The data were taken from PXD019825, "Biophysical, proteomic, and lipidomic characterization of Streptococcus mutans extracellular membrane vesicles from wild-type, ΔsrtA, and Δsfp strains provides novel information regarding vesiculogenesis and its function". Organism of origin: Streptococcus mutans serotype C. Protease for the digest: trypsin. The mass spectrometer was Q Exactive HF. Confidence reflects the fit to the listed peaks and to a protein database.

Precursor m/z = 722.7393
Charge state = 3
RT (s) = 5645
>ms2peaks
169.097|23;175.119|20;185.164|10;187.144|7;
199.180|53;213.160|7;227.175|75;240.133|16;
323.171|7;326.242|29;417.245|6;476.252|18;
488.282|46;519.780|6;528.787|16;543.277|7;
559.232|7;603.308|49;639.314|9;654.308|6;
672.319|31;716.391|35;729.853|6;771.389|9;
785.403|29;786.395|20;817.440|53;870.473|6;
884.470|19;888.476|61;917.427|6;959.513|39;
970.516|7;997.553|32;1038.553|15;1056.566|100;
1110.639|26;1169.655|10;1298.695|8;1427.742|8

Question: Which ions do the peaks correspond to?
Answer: 175.12 -> y1+ +R | 417.25 -> y3+ +LE | 488.28 -> y4+ +A | 603.31 -> y5+ +D | 716.39 -> y6+ +L | 817.44 -> y7+ +T | 888.48 -> y8+ +A | 959.51 -> y9+ +A | 1056.57 -> y10+ +P | 528.79 -> y10++ | 1169.66 -> y11+ +L | 1298.70 -> y12+ +E | 1427.74 -> y13+ +E | 970.52 -> y18++ | 227.18 -> b2+ +IL | 326.24 -> b3+ +V | 997.55 -> b9+ | 1110.64 -> b10+ +L | 870.47 -> y8-H2O+ | 1038.55 -> y10-H2O+ | 519.78 -> y10-H2O++ | 199.18 -> a2+ | 169.10 -> PA internal | 185.16 -> LV-CO internal | 213.16 -> LV internal | 240.13 -> PAA internal

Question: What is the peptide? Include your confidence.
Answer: ILVIGDKEELPAATLDALER [confident]

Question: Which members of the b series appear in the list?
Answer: b2, b3, b9 and b10.

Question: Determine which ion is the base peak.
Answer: The signal at m/z 1056.566 is annotated y10+: the last 10 residues (PAATLDALER), charge 1+.

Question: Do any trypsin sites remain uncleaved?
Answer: Number missed: 1, directly after K7.

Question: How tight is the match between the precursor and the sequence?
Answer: Expected m/z 722.7387; deviation +0.8 ppm.